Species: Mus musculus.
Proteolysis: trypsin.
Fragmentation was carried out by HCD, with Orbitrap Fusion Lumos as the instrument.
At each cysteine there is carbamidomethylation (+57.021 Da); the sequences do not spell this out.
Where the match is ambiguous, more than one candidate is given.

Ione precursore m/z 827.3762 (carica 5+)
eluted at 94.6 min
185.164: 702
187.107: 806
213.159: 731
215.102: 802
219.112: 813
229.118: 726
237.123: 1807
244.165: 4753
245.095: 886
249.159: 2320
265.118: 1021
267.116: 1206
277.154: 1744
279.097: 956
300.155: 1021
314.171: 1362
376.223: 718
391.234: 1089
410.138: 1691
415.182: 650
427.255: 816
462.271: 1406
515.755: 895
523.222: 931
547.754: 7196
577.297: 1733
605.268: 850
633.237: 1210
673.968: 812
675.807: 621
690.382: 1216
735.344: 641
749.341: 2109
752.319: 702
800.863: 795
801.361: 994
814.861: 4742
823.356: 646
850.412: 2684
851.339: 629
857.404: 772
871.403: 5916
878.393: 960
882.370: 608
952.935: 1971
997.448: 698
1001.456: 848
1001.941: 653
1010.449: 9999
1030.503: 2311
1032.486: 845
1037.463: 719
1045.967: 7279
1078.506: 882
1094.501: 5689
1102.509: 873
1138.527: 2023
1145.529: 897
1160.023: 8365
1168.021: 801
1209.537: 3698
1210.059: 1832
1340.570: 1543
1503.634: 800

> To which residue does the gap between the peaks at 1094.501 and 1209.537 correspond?
Observed difference: 115.036. Matching residue: aspartate (D). Residue mass: 115.027.

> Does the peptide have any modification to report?
Yes, it is modified: oxidation on M28.

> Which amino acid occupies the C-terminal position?
Lysine, i.e. K.

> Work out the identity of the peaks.
- b17++, 1010.449
- b20++, 1160.023
- b18++, 1045.967
- y9++, 547.754
- b15++, 871.403
- y9+, 1094.501
- y2+, 244.165
- b14++, 814.861
- y10+, 1209.537
- y7+, 850.412
- int. YL-CO, 249.159
- y9-CH4SO+, 1030.503
- b13++, 749.341
- b10+, 1138.527
- b16++, 952.935
- a2+, 237.123
- int. YL, 277.154
- y5+, 577.297
- int. YMD, 410.138
- y11+, 1340.570
- y4+, 462.271
- int. DVV, 314.171
- y6+, 690.382
- int. PM[+15.9949]CLD, 633.237
- y3+, 391.234
- b2+, 265.118
- int. DAL, 300.155
- int. YD, 279.097
- int. MLYD, 523.222
- y10-CH4SO+, 1145.529
- y9-CH4SO++, 515.755
- int. PM[+15.9949], 245.095
- b19++, 1102.509
- y10++, 605.268
- int. LDVV, 427.255
- int. AF, 219.112
- b17+++, 673.968
- int. DV-CO, 187.107
- int. DV, 215.102
- y12+, 1503.634
- int. VL, 213.159
- int. LD, 229.118
- b18-NH3++, 1037.463
- int. VLY, 376.223
- y12++, 752.319
- int. VL-CO, 185.164
- y8+, 997.448
- b17-NH3++, 1001.941
- int. DALD, 415.182
- b19+++, 735.344
- b12++, 675.807

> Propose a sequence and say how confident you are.
TYLNGDHVTHPDFMLYDALDVVLYMDPM[+15.9949]CLDAFPK (almost certain)

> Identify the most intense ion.
m/z 1010.449, ion b17++, the first 17 residues (TYLNGDHVTHPDFMLYD), charge 2+.

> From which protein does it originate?
Glutathione S-transferase class-mu 26 kDa isozyme (P08515, Schistosoma japonicum), residues 141 to 175.